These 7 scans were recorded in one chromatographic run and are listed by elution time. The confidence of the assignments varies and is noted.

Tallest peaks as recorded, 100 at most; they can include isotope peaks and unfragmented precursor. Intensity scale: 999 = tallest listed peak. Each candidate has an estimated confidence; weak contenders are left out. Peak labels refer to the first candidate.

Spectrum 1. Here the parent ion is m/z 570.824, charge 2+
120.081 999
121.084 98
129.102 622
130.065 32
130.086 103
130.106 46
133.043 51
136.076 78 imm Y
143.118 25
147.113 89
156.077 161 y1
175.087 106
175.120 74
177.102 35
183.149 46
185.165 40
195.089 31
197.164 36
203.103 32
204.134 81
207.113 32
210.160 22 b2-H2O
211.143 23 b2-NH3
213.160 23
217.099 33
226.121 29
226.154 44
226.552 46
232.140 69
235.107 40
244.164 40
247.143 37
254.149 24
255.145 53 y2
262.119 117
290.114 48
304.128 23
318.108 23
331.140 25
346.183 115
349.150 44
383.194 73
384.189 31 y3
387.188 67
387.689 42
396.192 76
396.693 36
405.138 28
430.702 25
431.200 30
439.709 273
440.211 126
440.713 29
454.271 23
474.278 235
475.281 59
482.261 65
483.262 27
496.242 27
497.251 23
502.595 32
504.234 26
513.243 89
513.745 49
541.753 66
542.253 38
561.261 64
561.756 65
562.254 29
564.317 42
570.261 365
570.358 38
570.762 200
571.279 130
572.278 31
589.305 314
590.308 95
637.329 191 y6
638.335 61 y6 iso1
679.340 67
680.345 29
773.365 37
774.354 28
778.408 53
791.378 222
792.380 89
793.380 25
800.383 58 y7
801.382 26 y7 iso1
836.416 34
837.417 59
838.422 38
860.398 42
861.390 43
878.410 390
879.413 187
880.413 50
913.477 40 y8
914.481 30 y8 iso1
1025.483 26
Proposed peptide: KVLYPGVEVH (prob. 90%)

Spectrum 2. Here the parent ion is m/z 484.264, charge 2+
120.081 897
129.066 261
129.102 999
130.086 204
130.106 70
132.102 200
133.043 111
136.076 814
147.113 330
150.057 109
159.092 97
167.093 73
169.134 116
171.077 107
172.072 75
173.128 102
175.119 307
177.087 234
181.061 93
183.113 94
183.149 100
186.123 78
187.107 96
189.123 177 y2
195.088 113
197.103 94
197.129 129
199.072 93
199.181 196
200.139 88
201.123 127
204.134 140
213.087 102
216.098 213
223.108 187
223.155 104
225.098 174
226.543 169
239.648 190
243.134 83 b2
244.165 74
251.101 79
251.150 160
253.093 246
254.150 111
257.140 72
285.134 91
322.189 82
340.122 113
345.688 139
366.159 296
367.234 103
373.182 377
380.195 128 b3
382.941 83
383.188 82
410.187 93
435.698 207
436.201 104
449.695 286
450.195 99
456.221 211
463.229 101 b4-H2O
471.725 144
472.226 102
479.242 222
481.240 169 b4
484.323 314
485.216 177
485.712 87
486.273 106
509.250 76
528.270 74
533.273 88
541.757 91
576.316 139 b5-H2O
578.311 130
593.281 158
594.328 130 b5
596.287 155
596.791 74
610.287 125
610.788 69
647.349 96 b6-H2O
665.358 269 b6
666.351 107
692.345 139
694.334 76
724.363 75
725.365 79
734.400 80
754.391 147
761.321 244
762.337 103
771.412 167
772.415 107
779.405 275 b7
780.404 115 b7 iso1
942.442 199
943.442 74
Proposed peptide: LEHTIANLG (prob. 80%); else other (prob. 20%)

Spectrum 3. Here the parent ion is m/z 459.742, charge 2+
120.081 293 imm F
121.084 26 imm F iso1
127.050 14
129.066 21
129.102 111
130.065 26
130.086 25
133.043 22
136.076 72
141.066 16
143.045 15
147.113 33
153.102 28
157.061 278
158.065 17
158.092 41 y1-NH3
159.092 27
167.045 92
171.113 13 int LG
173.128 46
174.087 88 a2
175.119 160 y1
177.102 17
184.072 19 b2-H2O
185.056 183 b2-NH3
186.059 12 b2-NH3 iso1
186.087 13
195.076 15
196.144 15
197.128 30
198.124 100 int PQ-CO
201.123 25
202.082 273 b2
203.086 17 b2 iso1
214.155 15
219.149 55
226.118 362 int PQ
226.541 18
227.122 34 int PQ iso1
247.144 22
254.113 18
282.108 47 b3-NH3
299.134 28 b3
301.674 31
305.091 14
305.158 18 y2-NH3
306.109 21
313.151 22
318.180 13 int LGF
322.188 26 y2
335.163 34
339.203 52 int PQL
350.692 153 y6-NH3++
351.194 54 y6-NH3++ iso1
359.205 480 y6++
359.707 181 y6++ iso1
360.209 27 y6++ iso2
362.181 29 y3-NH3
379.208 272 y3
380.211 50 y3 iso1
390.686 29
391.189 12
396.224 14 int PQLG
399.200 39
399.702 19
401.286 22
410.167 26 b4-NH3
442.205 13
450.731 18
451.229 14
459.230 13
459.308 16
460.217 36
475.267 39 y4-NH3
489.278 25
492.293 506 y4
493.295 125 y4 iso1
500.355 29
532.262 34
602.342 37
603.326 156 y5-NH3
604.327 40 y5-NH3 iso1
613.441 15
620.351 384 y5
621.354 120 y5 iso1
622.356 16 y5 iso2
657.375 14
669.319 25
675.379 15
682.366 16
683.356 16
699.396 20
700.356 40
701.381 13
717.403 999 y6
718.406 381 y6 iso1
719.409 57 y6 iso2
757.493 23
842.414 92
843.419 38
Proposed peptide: SNPQLGFR (prob. 99%)

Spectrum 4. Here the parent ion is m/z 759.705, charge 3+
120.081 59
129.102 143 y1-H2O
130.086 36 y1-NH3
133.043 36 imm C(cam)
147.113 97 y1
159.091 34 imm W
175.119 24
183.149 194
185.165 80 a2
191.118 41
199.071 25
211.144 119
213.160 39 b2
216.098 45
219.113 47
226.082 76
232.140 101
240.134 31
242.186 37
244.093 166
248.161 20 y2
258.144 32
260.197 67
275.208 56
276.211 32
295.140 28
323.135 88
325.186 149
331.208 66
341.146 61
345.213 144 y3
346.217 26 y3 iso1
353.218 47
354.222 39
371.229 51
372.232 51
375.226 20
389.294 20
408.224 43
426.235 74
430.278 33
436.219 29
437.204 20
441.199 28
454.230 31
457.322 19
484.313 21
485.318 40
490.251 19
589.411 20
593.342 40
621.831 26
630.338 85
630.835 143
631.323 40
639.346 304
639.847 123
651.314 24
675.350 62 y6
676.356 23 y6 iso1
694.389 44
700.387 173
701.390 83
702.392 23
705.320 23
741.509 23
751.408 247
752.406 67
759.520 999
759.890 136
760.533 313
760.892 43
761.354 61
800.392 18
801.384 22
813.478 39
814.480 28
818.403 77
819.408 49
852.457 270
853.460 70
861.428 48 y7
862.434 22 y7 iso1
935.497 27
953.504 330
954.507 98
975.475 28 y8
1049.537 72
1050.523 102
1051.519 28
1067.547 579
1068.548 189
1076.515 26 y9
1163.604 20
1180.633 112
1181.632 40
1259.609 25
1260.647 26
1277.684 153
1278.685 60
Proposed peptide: LVEKENLGGTC(cam)TNWGC(cam)IPTK (prob. 90%)

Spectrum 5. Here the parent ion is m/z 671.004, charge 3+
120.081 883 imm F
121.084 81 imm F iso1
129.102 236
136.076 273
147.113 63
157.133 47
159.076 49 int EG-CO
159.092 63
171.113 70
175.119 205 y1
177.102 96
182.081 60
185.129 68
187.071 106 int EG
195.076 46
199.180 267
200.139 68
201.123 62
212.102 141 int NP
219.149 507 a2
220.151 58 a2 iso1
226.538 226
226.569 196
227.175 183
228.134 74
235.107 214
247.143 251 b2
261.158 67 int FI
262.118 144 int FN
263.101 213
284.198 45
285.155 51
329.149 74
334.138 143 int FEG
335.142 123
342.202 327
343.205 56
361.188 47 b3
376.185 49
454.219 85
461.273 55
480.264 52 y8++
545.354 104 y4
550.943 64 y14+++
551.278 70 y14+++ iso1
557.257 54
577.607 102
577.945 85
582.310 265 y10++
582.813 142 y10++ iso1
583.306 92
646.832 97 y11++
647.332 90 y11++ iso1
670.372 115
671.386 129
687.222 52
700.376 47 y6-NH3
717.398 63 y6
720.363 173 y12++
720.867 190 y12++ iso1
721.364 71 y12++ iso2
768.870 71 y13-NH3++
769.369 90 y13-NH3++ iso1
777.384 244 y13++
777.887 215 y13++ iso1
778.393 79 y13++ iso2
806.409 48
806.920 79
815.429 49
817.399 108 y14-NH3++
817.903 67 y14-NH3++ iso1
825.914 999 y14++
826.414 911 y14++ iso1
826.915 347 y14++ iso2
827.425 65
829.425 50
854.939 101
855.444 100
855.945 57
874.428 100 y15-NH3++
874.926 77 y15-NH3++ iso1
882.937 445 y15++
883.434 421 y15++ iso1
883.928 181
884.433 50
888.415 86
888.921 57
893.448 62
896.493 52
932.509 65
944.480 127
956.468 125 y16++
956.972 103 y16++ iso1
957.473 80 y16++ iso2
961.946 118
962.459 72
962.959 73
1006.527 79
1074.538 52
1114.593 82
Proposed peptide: VFNPNFEGFIEGDITRR (prob. 99%)

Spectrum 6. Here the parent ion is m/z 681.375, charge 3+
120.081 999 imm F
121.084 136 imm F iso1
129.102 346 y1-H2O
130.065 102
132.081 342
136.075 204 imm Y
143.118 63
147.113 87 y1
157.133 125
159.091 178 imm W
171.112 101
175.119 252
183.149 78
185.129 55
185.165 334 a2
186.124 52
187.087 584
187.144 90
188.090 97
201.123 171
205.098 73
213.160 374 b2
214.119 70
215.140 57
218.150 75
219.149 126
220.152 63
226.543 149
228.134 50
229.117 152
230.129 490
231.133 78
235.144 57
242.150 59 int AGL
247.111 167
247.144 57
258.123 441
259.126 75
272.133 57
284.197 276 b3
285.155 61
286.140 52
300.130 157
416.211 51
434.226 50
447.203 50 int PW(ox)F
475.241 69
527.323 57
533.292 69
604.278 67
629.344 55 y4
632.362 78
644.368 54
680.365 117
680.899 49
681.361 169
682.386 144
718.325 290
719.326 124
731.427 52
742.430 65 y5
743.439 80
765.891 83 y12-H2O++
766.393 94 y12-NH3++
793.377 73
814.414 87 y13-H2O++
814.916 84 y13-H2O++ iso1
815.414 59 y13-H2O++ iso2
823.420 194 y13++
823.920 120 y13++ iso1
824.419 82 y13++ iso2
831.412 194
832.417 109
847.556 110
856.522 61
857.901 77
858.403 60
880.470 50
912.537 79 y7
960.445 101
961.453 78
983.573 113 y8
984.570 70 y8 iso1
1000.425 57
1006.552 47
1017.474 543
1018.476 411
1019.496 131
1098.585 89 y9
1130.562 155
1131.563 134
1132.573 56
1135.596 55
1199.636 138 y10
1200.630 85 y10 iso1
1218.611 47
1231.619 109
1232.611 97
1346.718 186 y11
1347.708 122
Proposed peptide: IVAIPW(ox)FTDAGLLYYRK (prob. 90%)

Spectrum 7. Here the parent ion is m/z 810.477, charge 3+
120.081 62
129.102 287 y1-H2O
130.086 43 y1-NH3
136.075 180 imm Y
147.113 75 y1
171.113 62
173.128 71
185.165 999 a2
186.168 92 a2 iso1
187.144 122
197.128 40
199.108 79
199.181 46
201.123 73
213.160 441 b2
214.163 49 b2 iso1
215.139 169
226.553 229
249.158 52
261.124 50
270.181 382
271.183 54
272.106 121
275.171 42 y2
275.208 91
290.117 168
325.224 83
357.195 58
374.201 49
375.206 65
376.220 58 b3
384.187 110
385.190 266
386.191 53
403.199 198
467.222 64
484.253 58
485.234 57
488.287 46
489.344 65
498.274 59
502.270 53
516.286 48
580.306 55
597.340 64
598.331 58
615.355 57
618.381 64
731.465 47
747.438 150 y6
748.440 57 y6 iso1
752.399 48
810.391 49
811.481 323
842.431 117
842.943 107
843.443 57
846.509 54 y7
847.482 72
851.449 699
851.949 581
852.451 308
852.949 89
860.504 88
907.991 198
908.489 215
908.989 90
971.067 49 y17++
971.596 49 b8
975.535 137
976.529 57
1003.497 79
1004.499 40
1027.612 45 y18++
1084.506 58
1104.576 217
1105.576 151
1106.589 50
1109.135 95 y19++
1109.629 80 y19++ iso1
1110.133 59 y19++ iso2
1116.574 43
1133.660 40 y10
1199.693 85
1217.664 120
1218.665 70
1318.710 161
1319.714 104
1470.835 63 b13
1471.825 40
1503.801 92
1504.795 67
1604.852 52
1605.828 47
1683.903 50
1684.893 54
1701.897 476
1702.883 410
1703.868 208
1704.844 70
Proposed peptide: IVYINVIRQ(deam)PVSSIVPYIVQK (prob. 70%); else IVYIN(deam)VIRQPVSSIVPYIVQK (prob. 25%)
The doubt is over which residue is modified.

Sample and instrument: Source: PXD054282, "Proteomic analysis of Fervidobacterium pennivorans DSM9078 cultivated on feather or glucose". Sample source (organism): Fervidobacterium pennivorans DSM 9078. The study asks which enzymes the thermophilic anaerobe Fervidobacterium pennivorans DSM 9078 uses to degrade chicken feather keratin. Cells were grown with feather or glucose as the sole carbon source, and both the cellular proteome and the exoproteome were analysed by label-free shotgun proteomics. Sample details: strain: DSM 9078; genome: CP003260. Protein digestion was performed with trypsin. The instrument used was Orbitrap Exploris 480.